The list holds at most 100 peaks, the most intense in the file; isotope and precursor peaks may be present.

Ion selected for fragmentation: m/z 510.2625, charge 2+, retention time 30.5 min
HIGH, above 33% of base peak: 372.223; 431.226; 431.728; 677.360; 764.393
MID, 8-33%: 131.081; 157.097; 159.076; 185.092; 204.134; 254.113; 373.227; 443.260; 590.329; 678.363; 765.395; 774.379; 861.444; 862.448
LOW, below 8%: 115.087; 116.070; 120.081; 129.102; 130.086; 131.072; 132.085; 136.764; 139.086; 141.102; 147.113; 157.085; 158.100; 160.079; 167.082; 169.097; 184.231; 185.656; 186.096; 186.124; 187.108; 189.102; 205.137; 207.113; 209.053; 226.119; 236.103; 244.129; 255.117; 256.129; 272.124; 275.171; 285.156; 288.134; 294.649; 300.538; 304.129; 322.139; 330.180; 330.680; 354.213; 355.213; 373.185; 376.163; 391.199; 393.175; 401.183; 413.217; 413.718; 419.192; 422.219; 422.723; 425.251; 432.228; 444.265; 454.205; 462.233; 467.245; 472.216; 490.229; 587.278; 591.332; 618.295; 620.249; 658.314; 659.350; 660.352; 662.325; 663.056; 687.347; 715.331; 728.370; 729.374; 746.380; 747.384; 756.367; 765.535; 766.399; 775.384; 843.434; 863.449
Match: SAPSSFAPAGK (confident)
Modifications: none
Theoretical neutral mass: 1018.5084 Da
Precursor mass error: +2.0 ppm
Bond coverage: 9 of 10
Protein match: Proline and serine-rich protein 2 (PROSER2, Q86WR7)
Organism: Homo sapiens
Neutral mass: 1018.510 Da
Order not fixed by the main ion series: S1-A2
Peaks accounted for: y1 147.11; y2 204.13; y3 275.17; y4 372.22; y5 443.26; y6 590.33; y7 677.36; y8 764.39; y9 861.44; y9++ 431.23; b2 159.08; b3 256.13; y1-H2O 129.10; y1-NH3 130.09; y2-H2O 186.12; y2-NH3 187.11; y4-H2O 354.21; y7-H2O 659.35; y7-H2O++ 330.18; y8-H2O 746.38; y9-H2O 843.43; y9-H2O++ 422.22; a2 131.08; internal AP-CO 141.10; internal PS-CO 157.10; internal PS-H2O 167.08; internal AP 169.10; internal PS 185.09; internal PAG 226.12; internal PSS-H2O 254.11; internal PSS 272.12; internal SSF-H2O 304.13; internal SSF 322.14; internal SSFA 393.18; internal PSSF 419.19; internal PSSFA 490.23; internal PSSFAP 587.28; imm F 120.08; a2 M+1 132.09; internal PS-CO M+1 158.10; b2 M+1 160.08; internal PS M+1 186.10; y2 M+1 205.14; internal PSS-H2O M+1 255.12; y7-H2O++ M+1 330.68; y4-H2O M+1 355.21; y4 M+1 373.23; y9-H2O++ M+1 422.72; y9++ M+1 431.73; y9++ M+2 432.23; y5 M+1 444.27; y6 M+1 591.33; y7-H2O M+1 660.35; y7 M+1 678.36; y8-H2O M+1 747.38; y8 M+1 765.40; y8 M+2 766.40; y9 M+1 862.45; y9 M+2 863.45

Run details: Sample source (organism): Homo sapiens. Cleaved with trypsin. Fragmentation method: HCD.